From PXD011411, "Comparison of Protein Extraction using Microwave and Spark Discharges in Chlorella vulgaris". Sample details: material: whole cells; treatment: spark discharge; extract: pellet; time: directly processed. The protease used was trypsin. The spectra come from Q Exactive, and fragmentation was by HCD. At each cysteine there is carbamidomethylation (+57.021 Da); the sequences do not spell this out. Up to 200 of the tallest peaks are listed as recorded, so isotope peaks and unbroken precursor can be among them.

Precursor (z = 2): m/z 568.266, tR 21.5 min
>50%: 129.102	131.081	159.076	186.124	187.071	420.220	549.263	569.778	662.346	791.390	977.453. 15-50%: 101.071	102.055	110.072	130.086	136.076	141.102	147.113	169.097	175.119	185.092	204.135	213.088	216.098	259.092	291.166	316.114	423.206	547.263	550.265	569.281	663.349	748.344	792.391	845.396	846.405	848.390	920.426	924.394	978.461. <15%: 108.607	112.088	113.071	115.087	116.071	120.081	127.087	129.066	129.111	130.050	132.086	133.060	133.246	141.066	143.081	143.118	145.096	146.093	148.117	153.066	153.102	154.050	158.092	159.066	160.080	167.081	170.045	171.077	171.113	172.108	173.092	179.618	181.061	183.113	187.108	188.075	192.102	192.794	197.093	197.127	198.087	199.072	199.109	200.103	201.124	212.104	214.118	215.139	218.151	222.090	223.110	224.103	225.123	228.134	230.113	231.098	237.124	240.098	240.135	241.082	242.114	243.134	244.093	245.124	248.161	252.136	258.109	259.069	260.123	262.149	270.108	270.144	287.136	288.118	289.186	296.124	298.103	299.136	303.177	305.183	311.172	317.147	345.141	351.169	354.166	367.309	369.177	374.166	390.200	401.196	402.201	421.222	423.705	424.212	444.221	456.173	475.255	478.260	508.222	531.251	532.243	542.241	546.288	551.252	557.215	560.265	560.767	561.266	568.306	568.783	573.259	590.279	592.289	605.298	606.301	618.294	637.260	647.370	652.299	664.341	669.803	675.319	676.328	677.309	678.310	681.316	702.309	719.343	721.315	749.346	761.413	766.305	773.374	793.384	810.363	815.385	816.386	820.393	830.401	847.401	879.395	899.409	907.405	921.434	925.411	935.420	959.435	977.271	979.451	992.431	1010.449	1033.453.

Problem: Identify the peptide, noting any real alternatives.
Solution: SAGEEIEGTSR
Certainty: very strong, 99%

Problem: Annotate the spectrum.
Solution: y1 = 175.119; y2 = 262.149; y4 = 420.220; y5 = 549.263; y6 = 662.346; y7 = 791.390; y8 = 920.426; y9 = 977.453; b2 = 159.076; b3 = 216.098; b4 = 345.141; y1-NH3 = 158.092; y2-NH3 = 245.124; y5-H2O = 531.251; y7-H2O = 773.374; y9-H2O = 959.435; b2-H2O = 141.066; b3-H2O = 198.087; b5-H2O = 456.173; a2 = 131.081; a4 = 317.147; internal AGE-H2O = 240.098; internal AGE = 258.109; internal EGT-H2O = 270.108; internal EGT = 288.118; internal GEE-H2O = 298.103; internal GEE = 316.114; imm(E) = 102.055; imm(R-NH3) = 112.088; a2 13C = 132.086; b2 13C = 160.080; y4 13C = 421.222; y5 13C = 550.265; y6 13C = 663.349; y7 13C = 792.391; y8 13C = 921.434; y9 13C = 978.461

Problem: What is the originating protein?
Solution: Uncharacterized protein (D9Q98_008180, A0A9D4YSZ8), residues 457 to 467.

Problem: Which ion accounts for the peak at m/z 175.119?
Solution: The peak at m/z 175.119 belongs to y1, i.e. the last residue (R), charge 1+.

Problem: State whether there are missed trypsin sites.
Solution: No, none.